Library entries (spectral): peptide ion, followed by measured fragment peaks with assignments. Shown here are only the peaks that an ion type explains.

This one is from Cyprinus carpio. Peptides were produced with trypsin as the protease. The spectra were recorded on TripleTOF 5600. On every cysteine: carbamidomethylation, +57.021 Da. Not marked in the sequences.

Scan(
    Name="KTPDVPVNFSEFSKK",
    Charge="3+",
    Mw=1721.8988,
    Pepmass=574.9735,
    mass_to_charge=[120.0791,129.1025,130.0856,147.1105,197.1266,213.0884,216.1322,230.1495,311.1720,312.1553,362.2350,523.2920,541.2983,707.3582,725.3870,737.4275,747.3912,851.4565,986.4915,1182.6133],
    abundance=[36.3,79.1,16.8,16.5,30.2,48.4,19.3,16.5,36.1,53.7,21.8,46.7,100.0,23.3,62.9,26.5,22.9,22.9,47.1,75.6],
    ann=["imm F","y1-H2O","y1-NH3","y1","int VP","int PD","int SK","b2","int PVN","int PDV","y3","b5-H2O","b5","y6-H2O","y6","b7","y13++","b8","y8","y10"]
)
Estimated probability: 99%